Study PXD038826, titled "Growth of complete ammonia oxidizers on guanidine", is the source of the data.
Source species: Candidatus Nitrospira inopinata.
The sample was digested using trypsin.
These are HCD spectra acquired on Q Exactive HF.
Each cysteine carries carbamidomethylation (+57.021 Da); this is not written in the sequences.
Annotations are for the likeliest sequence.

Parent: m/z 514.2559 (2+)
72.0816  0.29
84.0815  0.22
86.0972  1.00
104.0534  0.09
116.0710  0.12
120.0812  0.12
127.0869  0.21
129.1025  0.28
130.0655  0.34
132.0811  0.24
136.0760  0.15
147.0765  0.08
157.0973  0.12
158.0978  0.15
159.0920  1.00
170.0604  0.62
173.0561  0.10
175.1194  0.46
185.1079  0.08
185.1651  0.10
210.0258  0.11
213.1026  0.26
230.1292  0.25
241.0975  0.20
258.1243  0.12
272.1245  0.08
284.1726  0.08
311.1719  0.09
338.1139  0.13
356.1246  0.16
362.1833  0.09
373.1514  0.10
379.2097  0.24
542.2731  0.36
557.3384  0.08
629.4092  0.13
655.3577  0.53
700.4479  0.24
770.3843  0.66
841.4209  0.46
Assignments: 175.1194 y1, 379.2097 y3, 542.2731 y4, 655.3577 y5, 770.3843 y6, 841.4209 y7, 258.1243 b2, 373.1514 b3, 362.1833 y3-NH3, 230.1292 a2, 86.0972 imm. L/I, 120.0812 imm. F, 136.0760 imm. Y, 159.0920 imm. W
Top hit: WADLYGFR
Confidence: confident
Monoisotopic mass: 1026.4923 Da; Mass error: +4.8 ppm; Organism: Candidatus Nitrospira; Neutral mass: 1026.497 Da